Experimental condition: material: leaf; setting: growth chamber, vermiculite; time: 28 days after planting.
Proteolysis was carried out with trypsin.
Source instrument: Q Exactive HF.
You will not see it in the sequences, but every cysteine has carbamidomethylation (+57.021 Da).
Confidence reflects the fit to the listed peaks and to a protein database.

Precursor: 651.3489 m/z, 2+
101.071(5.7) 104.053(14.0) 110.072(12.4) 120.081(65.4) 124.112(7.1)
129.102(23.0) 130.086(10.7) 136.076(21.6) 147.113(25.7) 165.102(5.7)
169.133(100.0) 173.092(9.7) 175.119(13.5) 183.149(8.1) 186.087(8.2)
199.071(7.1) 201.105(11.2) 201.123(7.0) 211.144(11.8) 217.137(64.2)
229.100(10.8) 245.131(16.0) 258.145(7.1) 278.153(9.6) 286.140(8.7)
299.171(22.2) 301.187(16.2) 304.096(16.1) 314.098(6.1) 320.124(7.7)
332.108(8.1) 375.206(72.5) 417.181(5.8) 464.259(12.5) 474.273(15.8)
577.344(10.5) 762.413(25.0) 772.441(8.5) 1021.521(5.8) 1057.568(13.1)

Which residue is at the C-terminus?
K = lysine.

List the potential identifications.
* LMGDLGQIVPMK: 99%

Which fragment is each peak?
immonium Q 101.071
immonium M 104.053
y1-18 129.102
y1-17 130.086
y1 147.113
a2 217.137
b2 245.131
y2 278.153
internal-GDL 286.140
internal-LGQ 299.171
internal-MGD 304.096
y3 375.206
b4 417.181
y4 474.273
y7 772.441
y10 1057.568